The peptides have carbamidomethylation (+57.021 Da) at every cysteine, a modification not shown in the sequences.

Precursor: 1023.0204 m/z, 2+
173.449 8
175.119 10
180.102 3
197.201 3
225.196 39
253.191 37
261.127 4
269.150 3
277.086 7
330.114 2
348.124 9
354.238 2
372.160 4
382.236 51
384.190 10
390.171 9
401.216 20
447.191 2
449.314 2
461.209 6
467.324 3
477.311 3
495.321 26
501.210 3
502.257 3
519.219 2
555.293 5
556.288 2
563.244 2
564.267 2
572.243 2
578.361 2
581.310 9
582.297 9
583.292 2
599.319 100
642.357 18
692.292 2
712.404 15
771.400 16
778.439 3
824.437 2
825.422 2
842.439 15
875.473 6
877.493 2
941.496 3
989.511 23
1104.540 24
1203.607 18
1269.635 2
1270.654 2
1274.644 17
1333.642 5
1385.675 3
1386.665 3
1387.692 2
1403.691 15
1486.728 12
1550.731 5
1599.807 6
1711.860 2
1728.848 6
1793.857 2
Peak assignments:
- y1 +R, 175.119
- y3 +PE, 401.216
- y5 +PT, 599.319
- y6 +I, 712.404
- y7 +Y, 875.473
- y8 +N, 989.511
- y9 +D, 1104.540
- y10 +V, 1203.607
- y11 +A, 1274.644
- y12 +E, 1403.691
- y13 +M[+15.9949], 1550.731
- b2 +[+26.0157]-IL, 253.191
- b3 +E, 382.236
- b4 +L, 495.321
- b5 +M[+15.9949], 642.357
- b6 +E, 771.400
- b7 +A, 842.439
- b11, 1333.642
- y3-NH3, 384.190
- y5-H2O, 581.310
- y5-NH3, 582.297
- y12-H2O, 1385.675
- y12-NH3, 1386.665
- y13-CH4SO, 1486.728
- y14-CH4SO, 1599.807
- y15-CH4SO, 1728.848
- b4-H2O, 477.311
- b5-CH4SO, 578.361
- b7-CH4SO, 778.439
- a2, 225.196
- a3, 354.238
- a4, 467.324
- internal LM[+15.9949], 261.127
- internal M[+15.9949]E, 277.086
- internal M[+15.9949]EA-H2O, 330.114
- internal M[+15.9949]EA, 348.124
- internal ELM[+15.9949]-H2O, 372.160
- internal ELM[+15.9949], 390.171
- internal M[+15.9949]EAV, 447.191
- internal LM[+15.9949]EA, 461.209
- internal ELM[+15.9949]E, 519.219
Ranking: {"[+26.0157]-ILELM[+15.9949]EAVDNYIPTPER": 0.90}
PTMs: an acetaldehyde adduct on the N-terminus and oxidation on M5 | Precursor error: +3.7 ppm | Backbone bonds with an ion: 13 of 16 | Source protein: Elongation factor Tu (tuf, Q8R603) | Species: Fusobacterium nucleatum | Measured neutral mass: 2044.026 Da | Residues the ladder does not order: I1-L2, P13-T14, P15-E16

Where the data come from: Sample source (organism): Fusobacterium nucleatum subsp. nucleatum ATCC 23726. The sample: strain: ATCC 23726. Enzyme: trypsin. Run on Orbitrap Fusion, fragmented with HCD.